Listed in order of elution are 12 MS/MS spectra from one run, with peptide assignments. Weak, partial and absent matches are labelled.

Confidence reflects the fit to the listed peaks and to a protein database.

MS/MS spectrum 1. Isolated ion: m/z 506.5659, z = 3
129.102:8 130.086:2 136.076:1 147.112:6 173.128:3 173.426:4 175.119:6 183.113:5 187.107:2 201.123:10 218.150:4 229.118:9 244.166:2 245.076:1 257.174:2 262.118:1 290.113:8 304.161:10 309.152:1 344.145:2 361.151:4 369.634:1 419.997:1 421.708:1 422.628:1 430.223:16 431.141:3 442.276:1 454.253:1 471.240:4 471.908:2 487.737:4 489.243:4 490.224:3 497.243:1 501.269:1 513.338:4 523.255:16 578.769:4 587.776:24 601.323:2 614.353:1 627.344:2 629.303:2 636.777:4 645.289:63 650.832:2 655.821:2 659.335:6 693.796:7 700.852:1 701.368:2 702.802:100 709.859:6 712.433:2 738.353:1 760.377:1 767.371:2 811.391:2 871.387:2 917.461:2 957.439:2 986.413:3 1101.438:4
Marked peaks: 175.119 -> y1 +R, 304.161 -> y2 +E, 490.224 -> y4 +GE, 430.223 -> y7^2 +NVR, 487.737 -> y8^2 +N[Deamidated], 523.255 -> y9^2 +A, 587.776 -> y10^2 +E, 645.289 -> y11^2 +D, 702.802 -> y12^2 +D, 229.118 -> b2 +ID, 344.145 -> b3 +D, 629.303 -> y5-NH3, 421.708 -> y7-NH3^2, 957.439 -> y8-NH3, 578.769 -> y10-H2O^2, 636.777 -> y11-NH3^2, 693.796 -> y12-H2O^2, 201.123 -> a2, 245.076 -> int(DE), 431.141 -> int(DDEA)
Ranked matches:
- IDDEAN[Deamidated]NVRGEER: very high, 98%
Formula: C59H96N20O27
Precursor error: +0.3 ppm
Explained intensity: 71%

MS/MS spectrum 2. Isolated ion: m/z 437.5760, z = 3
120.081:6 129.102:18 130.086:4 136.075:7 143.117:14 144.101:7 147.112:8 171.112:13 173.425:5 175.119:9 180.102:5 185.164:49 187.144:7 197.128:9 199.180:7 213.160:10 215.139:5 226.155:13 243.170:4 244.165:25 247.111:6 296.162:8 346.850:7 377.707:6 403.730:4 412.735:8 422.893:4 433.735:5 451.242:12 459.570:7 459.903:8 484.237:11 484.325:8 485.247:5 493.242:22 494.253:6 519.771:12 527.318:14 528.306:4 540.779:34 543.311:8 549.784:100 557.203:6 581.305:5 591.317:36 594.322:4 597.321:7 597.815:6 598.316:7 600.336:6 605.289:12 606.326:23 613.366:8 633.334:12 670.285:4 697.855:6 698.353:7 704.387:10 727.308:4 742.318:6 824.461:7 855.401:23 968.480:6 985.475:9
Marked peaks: 147.112 -> y1 +K, 244.165 -> y2 +P, 824.461 -> y7, 412.735 -> y7^2, 985.475 -> y8 +C[+58.0055], 493.242 -> y8^2, 549.784 -> y9^2 +L, 606.326 -> y10^2 +I, 213.160 -> b2 +VI, 129.102 -> y1-H2O, 130.086 -> y1-NH3, 226.155 -> y2-H2O, 403.730 -> y7-H2O^2, 484.237 -> y8-H2O^2, 540.779 -> y9-H2O^2, 597.321 -> y10-H2O^2, 597.815 -> y10-NH3^2, 185.164 -> a2, 143.117 -> int(LG-CO), 171.112 -> int(LG), 598.316 -> y10-NH3^2+i
Ranked matches:
- VILC[+58.0055]SHLGK[+58.0055]PK: very low, 35%

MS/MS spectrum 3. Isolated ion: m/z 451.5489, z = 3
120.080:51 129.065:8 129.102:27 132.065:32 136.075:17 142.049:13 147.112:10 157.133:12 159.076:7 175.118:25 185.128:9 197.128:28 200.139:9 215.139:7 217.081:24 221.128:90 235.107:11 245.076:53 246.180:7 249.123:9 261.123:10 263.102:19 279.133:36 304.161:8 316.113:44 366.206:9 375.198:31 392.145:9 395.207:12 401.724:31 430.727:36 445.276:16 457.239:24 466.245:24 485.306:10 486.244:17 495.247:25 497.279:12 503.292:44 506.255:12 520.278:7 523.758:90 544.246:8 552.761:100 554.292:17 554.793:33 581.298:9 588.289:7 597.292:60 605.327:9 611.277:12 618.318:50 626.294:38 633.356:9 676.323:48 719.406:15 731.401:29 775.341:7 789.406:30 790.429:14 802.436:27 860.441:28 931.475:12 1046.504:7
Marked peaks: nothing assigned
Ranked matches: no confident match

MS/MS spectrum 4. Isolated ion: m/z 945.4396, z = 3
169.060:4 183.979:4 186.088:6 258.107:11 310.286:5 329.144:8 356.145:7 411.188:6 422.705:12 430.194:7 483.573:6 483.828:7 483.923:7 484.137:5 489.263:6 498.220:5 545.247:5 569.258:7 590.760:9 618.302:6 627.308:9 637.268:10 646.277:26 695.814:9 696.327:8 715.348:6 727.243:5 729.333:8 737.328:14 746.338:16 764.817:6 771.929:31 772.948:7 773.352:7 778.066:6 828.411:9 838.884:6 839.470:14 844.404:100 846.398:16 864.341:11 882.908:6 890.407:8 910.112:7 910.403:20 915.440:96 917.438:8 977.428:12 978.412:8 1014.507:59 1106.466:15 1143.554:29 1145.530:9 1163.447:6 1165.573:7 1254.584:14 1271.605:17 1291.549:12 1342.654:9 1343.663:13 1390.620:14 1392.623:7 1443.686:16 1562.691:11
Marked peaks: 489.263 -> y5, 618.302 -> y6 +E, 844.404 -> y8 +PE, 422.705 -> y8^2, 915.440 -> y9 +A, 1014.507 -> y10 +V, 1143.554 -> y11 +E, 1271.605 -> y12 +Q, 1342.654 -> y13 +A, 1443.686 -> y14 +T, 864.341 -> b7, 977.428 -> b8 +L, 1106.466 -> b9 +E, 1291.549 -> b11 +GQ, 646.277 -> b11^2, 1390.620 -> b12 +V, 695.814 -> b12^2, 746.338 -> b13^2 +T, 1562.691 -> b14 +A, 910.403 -> b16^2 +QE, 729.333 -> y7-H2O, 1254.584 -> y12-NH3, 627.308 -> y12-H2O^2, 637.268 -> b11-H2O^2, 737.328 -> b13-H2O^2, 773.352 -> b14-NH3^2, 186.088 -> int(GQ), 258.107 -> int(QE), 329.144 -> int(AQE), 356.145 -> int(PEE), 430.194 -> int(TAQE), 498.220 -> int(PEEAA), 569.258 -> int(PEEAAA), 1343.663 -> y13+i
Ranked matches:
- SEEM[Oxidation]NKELEGQVTAQEVAPEEAAAEK isolated at M+1: very high, 99%
Formula: C116H189N31O49S
Explained intensity: 72%

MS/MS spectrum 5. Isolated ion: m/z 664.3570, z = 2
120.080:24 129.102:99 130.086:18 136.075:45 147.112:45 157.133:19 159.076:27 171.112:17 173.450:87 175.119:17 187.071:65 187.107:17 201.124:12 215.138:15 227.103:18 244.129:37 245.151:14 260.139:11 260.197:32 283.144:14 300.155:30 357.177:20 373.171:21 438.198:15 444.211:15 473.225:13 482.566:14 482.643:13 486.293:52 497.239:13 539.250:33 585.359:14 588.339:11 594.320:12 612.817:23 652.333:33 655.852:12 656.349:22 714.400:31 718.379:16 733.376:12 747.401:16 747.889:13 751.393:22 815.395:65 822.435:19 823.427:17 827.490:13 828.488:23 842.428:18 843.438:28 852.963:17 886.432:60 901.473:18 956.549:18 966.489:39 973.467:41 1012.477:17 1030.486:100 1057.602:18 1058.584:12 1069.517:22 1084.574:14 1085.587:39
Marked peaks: 147.112 -> y1 +K, 260.197 -> y2 +L, 486.293 -> y4 +PE, 585.359 -> y5 +V, 714.400 -> y6 +E, 827.490 -> y7 +I, 1084.574 -> y9 +EQ, 244.129 -> b2 +GK[Carboxymethyl], 373.171 -> b3 +E, 842.428 -> b7, 129.102 -> y1-H2O, 130.086 -> y1-NH3, 227.103 -> b2-NH3, 655.852 -> p-NH3^2
Ranked matches:
- GK[Carboxymethyl]EQIEVPELK: moderate, 75%

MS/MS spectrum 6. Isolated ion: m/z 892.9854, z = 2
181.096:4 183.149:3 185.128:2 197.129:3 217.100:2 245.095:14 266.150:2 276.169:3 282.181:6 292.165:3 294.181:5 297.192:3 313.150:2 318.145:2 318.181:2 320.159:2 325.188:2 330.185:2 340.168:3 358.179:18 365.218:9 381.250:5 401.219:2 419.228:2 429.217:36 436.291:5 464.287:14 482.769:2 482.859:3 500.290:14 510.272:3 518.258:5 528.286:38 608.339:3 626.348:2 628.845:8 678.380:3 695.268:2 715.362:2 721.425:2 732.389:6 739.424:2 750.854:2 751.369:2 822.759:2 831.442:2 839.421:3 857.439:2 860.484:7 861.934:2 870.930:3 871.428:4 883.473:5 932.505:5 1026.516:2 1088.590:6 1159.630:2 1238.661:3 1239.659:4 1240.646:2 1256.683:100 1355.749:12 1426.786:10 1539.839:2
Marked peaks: 318.181 -> y3 +GNK, 518.258 -> y5 +AE, 732.389 -> y7 +TI, 932.505 -> y9 +TV, 1088.590 -> y11 +GV, 1159.630 -> y12 +A, 1256.683 -> y13 +P, 628.845 -> y13^2, 1355.749 -> y14 +V, 678.380 -> y14^2, 1426.786 -> y15 +A, 245.095 -> b2 +M[Oxidation]P, 358.179 -> b3 +I, 429.217 -> b4 +A, 528.286 -> b5 +V, 715.362 -> y7-NH3, 1238.661 -> y13-H2O, 1239.659 -> y13-NH3, 181.096 -> b2-CH4SO, 294.181 -> b3-CH4SO, 340.168 -> b3-H2O, 365.218 -> b4-CH4SO, 464.287 -> b5-CH4SO, 510.272 -> b5-H2O, 217.100 -> a2, 330.185 -> a3, 401.219 -> a4, 500.290 -> a5, 860.484 -> p-CH4SO^2, 883.473 -> p-H2O^2, 185.128 -> int(IA), 197.129 -> int(VP), 282.181 -> int(PIA), 325.188 -> int(VPAG), 381.250 -> int(PIAV)
Ranked matches:
- M[Oxidation]PIAVPAGVTVTIAEGNK isolated at M+1: very high, 99%
Formula: C78H134N20O25S
Explained intensity: 84%

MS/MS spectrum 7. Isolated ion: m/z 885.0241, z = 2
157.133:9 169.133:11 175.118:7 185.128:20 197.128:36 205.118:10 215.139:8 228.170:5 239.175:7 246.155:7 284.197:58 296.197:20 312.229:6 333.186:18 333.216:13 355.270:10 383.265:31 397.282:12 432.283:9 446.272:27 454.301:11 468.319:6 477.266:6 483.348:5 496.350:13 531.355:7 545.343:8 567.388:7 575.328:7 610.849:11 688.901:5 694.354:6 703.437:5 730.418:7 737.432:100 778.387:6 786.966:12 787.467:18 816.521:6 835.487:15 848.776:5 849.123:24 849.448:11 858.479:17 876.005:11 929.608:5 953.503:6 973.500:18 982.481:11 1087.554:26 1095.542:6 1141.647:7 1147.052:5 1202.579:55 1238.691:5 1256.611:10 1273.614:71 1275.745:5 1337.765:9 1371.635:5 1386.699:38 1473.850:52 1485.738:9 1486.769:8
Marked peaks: 333.216 -> y2 +K[Carboxymethyl]K, 432.283 -> y3 +V, 531.355 -> y4 +V, 703.437 -> y6 +TA, 816.521 -> y7 +L, 929.608 -> y8 +I, 1275.745 -> y12, 688.901 -> y13^2 +T, 1473.850 -> y14 +P, 737.432 -> y14^2, 786.966 -> y15^2 +V, 835.487 -> y16^2 +P, 197.128 -> b2 +VP, 296.197 -> b3 +V, 1238.691 -> b13, 1337.765 -> b14 +V, 169.133 -> a2, 876.005 -> p-H2O^2, 787.467 -> y15^2+i
Ranked matches:
- VPVPTGSTTILTAVVK[Carboxymethyl]K: low, 40%
- VPVPTGSTTILTAVVKK[Carboxymethyl]: very low, 35%
Too few site-determining ions to place the modification firmly.

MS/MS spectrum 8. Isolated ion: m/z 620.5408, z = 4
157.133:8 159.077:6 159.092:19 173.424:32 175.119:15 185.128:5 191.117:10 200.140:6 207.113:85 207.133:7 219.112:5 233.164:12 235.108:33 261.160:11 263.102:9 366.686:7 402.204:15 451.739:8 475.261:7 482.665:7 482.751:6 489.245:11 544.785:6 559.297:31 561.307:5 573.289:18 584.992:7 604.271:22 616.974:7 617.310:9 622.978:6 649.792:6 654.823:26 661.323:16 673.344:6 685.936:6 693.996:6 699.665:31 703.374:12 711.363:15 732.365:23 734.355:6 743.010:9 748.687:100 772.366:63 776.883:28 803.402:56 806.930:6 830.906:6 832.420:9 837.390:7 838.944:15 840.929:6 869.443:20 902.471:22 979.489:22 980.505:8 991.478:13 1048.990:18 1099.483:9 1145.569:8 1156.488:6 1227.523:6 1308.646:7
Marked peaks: 175.119 -> y1 +R, 489.245 -> y4 +NAE, 604.271 -> y5 +D, 732.365 -> y6 +K, 366.686 -> y6^2, 803.402 -> y7 +A, 402.204 -> y7^2, 902.471 -> y8 +V, 451.739 -> y8^2, 544.785 -> y9^2 +W, 1145.569 -> y10 +G, 573.289 -> y10^2, 1308.646 -> y11 +Y, 654.823 -> y11^2, 711.363 -> y12^2 +L, 776.883 -> y13^2 +M, 840.929 -> y14^2 +K, 869.443 -> y15^2 +G, 622.978 -> y16^3 +E, 991.478 -> y17^2 +D, 661.323 -> y17^3, 1048.990 -> y18^2 +D, 699.665 -> y18^3, 748.687 -> y19^3 +F, 772.366 -> y20^3 +A, 235.108 -> b2 +YA, 832.420 -> y14-NH3^2, 207.113 -> a2, 191.117 -> int(AF-CO), 200.140 -> int(AK), 219.112 -> int(AF), 263.102 -> int(FD), 159.092 -> Imm-W
Ranked matches:
- YAFDDEGKMLYGWVAKDNAER isolated at M+1: very high, 99%
Formula: C111H160N28O35S
Explained intensity: 71%

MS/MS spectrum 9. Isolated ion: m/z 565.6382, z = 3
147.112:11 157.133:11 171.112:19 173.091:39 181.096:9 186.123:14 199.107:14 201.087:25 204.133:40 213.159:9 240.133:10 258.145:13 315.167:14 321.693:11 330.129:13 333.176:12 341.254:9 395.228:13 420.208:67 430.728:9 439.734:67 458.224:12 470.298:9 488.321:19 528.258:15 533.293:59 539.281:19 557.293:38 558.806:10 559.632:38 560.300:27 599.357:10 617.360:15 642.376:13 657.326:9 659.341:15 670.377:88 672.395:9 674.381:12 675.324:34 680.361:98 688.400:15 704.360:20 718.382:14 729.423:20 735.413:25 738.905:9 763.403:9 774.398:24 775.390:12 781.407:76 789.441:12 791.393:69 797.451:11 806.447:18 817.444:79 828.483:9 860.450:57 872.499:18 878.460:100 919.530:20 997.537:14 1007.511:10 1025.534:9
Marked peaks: nothing assigned
Ranked matches: not identified

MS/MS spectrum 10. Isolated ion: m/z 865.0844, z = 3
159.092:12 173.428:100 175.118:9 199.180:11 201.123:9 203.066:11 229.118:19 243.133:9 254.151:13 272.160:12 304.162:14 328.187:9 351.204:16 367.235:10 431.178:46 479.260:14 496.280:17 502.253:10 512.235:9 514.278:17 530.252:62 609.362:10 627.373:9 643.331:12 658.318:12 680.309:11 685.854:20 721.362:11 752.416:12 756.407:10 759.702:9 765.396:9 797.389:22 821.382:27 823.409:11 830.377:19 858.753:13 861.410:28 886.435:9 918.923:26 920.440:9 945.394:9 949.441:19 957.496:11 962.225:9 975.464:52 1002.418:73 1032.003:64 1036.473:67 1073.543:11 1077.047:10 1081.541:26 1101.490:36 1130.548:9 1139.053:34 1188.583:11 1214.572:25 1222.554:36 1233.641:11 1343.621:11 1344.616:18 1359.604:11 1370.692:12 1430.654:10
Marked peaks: 175.118 -> y1 +R, 304.162 -> y2 +E, 658.318 -> y5 +QPE, 821.382 -> y6 +Y, 949.441 -> y7 +Q, 1036.473 -> y8 +S, 1222.554 -> y9 +W, 1359.604 -> y10 +H, 680.309 -> y10^2, 1430.654 -> y11 +A, 861.410 -> y13^2 +KY, 918.923 -> y14^2 +D, 975.464 -> y15^2 +L, 1081.541 -> y17^2 +VL, 1139.053 -> y18^2 +D, 759.702 -> y18^3, 203.066 -> b2 +SD, 431.178 -> b4 +ID, 530.252 -> b5 +V, 643.331 -> b6 +L, 1233.641 -> b11, 1370.692 -> b12 +H, 685.854 -> b12^2, 886.435 -> b15^2 +WSQ, 1032.003 -> b17^2 +YQ, 1130.548 -> y18-NH3^2, 512.235 -> b5-H2O, 502.253 -> a5, 858.753 -> p-H2O^3, 201.123 -> int(DI-CO), 229.118 -> int(DI), 328.187 -> int(IDV), 159.092 -> Imm-W
Ranked matches:
- SDIDVLLDKYAHWSQYQPEER isolated at M+1: very high, 99%
Formula: C116H170N30O38
Explained intensity: 56%

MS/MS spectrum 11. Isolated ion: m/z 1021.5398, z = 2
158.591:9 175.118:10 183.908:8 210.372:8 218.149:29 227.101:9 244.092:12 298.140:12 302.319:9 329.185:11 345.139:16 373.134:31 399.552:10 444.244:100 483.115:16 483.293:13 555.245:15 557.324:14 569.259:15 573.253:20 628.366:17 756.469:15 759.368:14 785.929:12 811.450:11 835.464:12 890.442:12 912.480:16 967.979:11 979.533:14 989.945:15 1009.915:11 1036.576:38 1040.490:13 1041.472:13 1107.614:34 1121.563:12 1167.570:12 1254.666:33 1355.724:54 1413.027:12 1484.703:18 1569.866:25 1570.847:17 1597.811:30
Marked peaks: 218.149 -> y2 +AK, 444.244 -> y4 +PE, 557.324 -> y5 +L, 628.366 -> y6 +A, 1036.576 -> y10, 1107.614 -> y11 +A, 1254.666 -> y12 +F, 1355.724 -> y13 +T, 1569.866 -> y15 +TL, 244.092 -> b3 +DGA, 373.134 -> b4 +E, 573.253 -> b6 +VT, 1597.811 -> b16, 329.185 -> y3-H2O, 555.245 -> b6-H2O, 345.139 -> a4, 227.101 -> int(PE), 298.140 -> int(PEA)
Ranked matches:
- DGAEVTLTFAGHTIALPEAK isolated at M+1: very high, 99%
Formula: C91H145N23O30
Explained intensity: 60%

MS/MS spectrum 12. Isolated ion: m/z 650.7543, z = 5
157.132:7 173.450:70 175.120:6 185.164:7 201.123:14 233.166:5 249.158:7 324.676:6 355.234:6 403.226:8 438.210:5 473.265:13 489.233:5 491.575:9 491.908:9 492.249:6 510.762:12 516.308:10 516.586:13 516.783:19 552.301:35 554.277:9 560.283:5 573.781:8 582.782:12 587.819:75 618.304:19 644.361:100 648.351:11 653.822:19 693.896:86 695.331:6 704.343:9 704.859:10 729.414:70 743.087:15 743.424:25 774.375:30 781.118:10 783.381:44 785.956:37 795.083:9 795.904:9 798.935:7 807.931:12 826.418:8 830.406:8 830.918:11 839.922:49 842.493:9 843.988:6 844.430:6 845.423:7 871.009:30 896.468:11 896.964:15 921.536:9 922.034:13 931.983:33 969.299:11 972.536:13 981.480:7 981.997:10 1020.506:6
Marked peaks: 175.120 -> y1 +R, 473.265 -> y8^2, 516.783 -> y9^2 +S, 552.301 -> y10^2 +A, 587.819 -> y11^2 +A, 644.361 -> y12^2 +L, 693.896 -> y13^2 +V, 729.414 -> y14^2 +A, 785.956 -> y15^2 +L, 842.493 -> y16^2 +L, 871.009 -> y17^2 +G, 921.536 -> y18^2 +T, 438.210 -> b4, 648.351 -> b6 +PI, 324.676 -> b6^2, 1020.506 -> b10, 510.762 -> b10^2, 554.277 -> b11^2 +S, 582.782 -> b12^2 +G, 618.304 -> b13^2 +A, 653.822 -> b14^2 +A, 704.343 -> b15^2 +T, 783.381 -> b17^2 +TG, 839.922 -> b18^2 +L, 560.283 -> b18^3, 896.468 -> b19^2 +L, 931.983 -> b20^2 +A, 573.781 -> b12-H2O^2, 774.375 -> b17-H2O^2, 830.918 -> b18-H2O^2, 355.234 -> int(GLLA), 896.964 -> b19^2+i, 922.034 -> y18^2+i
Ranked matches:
- KGDHPIVSGESGAATTGLLAVLAASPEFAGLRR isolated at M+1: very high, 99%
Formula: C142H234N42O45
Explained intensity: 70%

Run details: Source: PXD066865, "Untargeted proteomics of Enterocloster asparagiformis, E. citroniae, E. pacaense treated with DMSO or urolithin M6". Experimental condition: material: cell lysate; treatment: vehicle (DMSO); time: 4 h. The protease used was trypsin. Instrument = Orbitrap Fusion.